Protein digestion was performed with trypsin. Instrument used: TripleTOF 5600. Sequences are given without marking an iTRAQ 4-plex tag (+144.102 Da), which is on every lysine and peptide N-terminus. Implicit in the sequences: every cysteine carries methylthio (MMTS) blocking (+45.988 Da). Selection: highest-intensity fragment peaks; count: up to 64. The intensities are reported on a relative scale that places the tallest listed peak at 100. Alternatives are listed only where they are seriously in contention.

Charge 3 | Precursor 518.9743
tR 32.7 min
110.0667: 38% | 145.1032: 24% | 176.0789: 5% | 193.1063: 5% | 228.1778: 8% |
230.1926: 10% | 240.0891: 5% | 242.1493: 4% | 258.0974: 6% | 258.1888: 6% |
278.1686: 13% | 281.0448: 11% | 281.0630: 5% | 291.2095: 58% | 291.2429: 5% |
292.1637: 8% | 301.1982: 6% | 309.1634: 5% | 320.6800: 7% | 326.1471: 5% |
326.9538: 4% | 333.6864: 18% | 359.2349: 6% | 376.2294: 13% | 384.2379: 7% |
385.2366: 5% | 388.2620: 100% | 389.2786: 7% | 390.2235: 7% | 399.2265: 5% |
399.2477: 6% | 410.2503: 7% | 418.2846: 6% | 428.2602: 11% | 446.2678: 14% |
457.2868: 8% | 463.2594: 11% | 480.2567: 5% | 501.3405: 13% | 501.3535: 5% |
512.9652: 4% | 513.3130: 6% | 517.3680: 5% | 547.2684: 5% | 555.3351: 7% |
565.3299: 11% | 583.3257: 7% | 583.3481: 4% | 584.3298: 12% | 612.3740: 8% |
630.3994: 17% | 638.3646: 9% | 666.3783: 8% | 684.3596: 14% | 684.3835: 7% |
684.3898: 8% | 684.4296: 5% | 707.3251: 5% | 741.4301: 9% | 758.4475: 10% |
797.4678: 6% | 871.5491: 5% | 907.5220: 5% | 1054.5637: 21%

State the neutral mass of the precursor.
Result 1553.901 Da; calc: (m/z − 1.00728) × 3.

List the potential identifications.
* ITSHTLQELPK, 99%

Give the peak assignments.
242.1493: int LQ
258.1888: b1
291.2095: y1
326.1471: int TSH
333.6864: b5-H2O++
359.2349: b2
388.2620: y2
390.2235: b6-H2O++
418.2846: a3
428.2602: b3-H2O
446.2678: b3
463.2594: b7++
480.2567: int HTLQ
501.3535: y3
512.9652: precursor-H2O+++
555.3351: y8++
565.3299: b4-H2O
583.3257: b4
584.3298: b9++
612.3740: y4-H2O
630.3994: y4
666.3783: b5-H2O
684.3835: b5
741.4301: y5-NH3
758.4475: y5
797.4678: b6
871.5491: y6
907.5220: b7-H2O
1054.5637: b8

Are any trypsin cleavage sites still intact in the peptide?
None.

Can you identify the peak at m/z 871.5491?
m/z 871.5491, ion y6, the last 6 residues (LQELPK), charge 1+.

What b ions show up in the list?
b1, b2, b3, b4, b5, b6, b7, b8 and b9.